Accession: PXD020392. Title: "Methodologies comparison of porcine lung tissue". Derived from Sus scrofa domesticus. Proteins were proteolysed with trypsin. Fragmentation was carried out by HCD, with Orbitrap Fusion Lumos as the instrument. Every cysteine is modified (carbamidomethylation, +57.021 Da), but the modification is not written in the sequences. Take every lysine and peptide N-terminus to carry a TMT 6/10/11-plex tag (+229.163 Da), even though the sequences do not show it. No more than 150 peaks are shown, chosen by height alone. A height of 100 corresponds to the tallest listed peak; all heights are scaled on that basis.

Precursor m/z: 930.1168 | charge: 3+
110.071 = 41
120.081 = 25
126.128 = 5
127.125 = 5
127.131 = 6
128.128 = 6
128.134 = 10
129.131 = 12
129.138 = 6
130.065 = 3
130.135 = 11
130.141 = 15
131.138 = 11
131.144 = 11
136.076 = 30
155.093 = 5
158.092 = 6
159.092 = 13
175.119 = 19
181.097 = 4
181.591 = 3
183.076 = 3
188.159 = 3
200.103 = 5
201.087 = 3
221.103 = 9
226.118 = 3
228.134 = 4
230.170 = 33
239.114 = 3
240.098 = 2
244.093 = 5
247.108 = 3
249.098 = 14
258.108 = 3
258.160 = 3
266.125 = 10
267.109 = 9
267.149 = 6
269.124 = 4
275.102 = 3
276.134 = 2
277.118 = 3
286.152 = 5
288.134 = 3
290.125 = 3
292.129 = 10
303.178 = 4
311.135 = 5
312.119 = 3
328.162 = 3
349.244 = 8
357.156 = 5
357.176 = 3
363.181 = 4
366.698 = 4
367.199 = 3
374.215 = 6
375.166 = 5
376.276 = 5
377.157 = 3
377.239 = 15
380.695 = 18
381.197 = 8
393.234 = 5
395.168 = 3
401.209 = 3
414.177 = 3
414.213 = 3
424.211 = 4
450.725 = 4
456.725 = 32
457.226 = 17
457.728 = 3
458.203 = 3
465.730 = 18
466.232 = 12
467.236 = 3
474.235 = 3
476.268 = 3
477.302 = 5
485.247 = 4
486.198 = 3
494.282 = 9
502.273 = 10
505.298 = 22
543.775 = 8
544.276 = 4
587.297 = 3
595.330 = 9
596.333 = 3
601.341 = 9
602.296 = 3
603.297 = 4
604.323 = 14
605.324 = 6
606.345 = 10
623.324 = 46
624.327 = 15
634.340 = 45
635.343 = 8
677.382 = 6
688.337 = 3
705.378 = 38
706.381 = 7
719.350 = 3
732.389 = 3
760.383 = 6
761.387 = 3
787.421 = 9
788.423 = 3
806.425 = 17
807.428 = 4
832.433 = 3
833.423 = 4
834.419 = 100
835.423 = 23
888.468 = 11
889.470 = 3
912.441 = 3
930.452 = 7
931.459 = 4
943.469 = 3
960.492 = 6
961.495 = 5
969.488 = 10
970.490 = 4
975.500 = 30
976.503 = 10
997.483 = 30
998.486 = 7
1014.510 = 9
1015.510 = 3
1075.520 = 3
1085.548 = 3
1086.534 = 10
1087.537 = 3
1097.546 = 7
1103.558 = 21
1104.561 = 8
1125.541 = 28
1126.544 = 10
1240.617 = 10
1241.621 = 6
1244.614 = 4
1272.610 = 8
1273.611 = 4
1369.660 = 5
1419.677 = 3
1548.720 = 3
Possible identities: {"FQEAEYQFFEHQSTWVQAQR": 0.99}
PTMs: only the fixed ones; Calculated mass: 2787.3244 Da; Precursor error: +1.5 ppm; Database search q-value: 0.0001; Measured neutral mass: 2787.329 Da
Peak annotations:
110.071	imm(H)
120.081	imm(F)
126.128	reporter
127.125	reporter
127.131	reporter
128.128	reporter
128.134	reporter
129.131	reporter
129.138	reporter
130.135	reporter
130.141	reporter
131.138	reporter
131.144	reporter
136.076	imm(Y)
158.092	y1-NH3
159.092	imm(W)
175.119	y1
183.076	int(EA-H2O)
200.103	int(QA)
201.087	int(EA)
228.134	int(VQ)
230.170	intact tag
239.114	int(EH-CO)
240.098	int(QE-H2O)
249.098	int(EH-H2O)
258.108	int(QE)
266.125	int(HQ)
267.109	int(EH)
276.134	int(QF)
277.118	int(FE)
286.152	y2-NH3
288.134	int(TW)
292.129	int(YQ)
303.178	y2
328.162	int(QAQ)
349.244	a1
357.156	int(STW-H2O)
374.215	y3
375.166	int(STW)
377.157	int(EHQ-H2O)
377.239	b1
395.168	int(EHQ)
414.177	int(FEH)
414.213	int(WVQ)
474.235	int(STWV)
477.302	a2
485.247	y4-NH3
502.273	y4
505.298	b2
543.775	y9-NH3++
544.276	y9-NH3++ 13C
601.341	y5
606.345	a3
634.340	b3
635.343	b3 13C
677.382	a4
705.378	b4
706.381	b4 13C
787.421	y6
788.423	y6 13C
806.425	a5
807.428	a5 13C
834.419	b5
835.423	b5 13C
888.468	y7
889.470	y7 13C
969.488	a6
970.490	a6 13C
975.500	y8
976.503	y8 13C
997.483	b6
998.486	b6 13C
1085.548	y9-H2O
1086.534	y9-NH3
1087.537	y9-NH3 13C
1097.546	a7
1103.558	y9
1104.561	y9 13C
1125.541	b7
1126.544	b7 13C
1240.617	y10
1241.621	y10 13C
1244.614	a8
1272.610	b8
1273.611	b8 13C
1369.660	y11
1419.677	b9
1548.720	b10